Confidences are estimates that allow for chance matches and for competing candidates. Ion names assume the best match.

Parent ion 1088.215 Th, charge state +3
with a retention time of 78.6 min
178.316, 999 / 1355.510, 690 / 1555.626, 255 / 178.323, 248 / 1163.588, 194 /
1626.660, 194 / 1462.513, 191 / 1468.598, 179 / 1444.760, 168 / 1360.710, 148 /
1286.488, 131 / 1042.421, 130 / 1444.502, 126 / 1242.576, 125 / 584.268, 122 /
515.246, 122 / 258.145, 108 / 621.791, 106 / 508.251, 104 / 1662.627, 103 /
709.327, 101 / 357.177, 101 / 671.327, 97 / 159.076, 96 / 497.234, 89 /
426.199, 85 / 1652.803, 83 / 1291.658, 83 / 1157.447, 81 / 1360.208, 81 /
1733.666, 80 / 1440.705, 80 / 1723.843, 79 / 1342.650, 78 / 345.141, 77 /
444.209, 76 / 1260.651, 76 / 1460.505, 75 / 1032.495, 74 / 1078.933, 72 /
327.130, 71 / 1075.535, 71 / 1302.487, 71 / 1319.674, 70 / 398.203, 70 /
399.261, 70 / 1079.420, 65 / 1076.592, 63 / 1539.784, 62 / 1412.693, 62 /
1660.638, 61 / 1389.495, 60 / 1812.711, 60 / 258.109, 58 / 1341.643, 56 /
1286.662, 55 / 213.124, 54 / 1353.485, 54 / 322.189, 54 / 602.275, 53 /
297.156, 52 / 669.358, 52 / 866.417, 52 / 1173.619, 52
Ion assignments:
| m/z | ion |
|---|---|
| 621.791 | b13++ |
| 671.327 | b14++ |
| 1076.592 | y10+ |
| 1242.576 | b13+ |
| 1319.674 | y12+ |
| 1341.643 | b14+ |
| 1342.650 | y26++ |
| 1440.705 | b15+ |
| 1539.784 | b16+ |
| 1652.803 | y15+ |
| 1723.843 | y16+ |
Peptide: VVTAAHCGVTTSDVVVAGEFDQGSSSEKIQKL, probability 90%
Mods: none
Formula: C139H228N38O50S
Monoisotopic mass: 3261.6187 Da
Intensity explained: 12%
Bond coverage: 8 of 31
Protein: Chymotrypsinogen A (P00766)
Species: Bos taurus
Residues the ladder does not order: V1-H6, C7-D13, G18-F20, D21-Q22, G23-L32

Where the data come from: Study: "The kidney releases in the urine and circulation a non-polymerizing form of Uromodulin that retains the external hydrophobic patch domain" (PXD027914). The sample comes from Homo sapiens. Conditions of this sample: method: Orbitrap Fusion Lumos, chymotrypsin digest, EThcD. Proteins were cut into peptides with chymotrypsin. Fragmentation | HCD.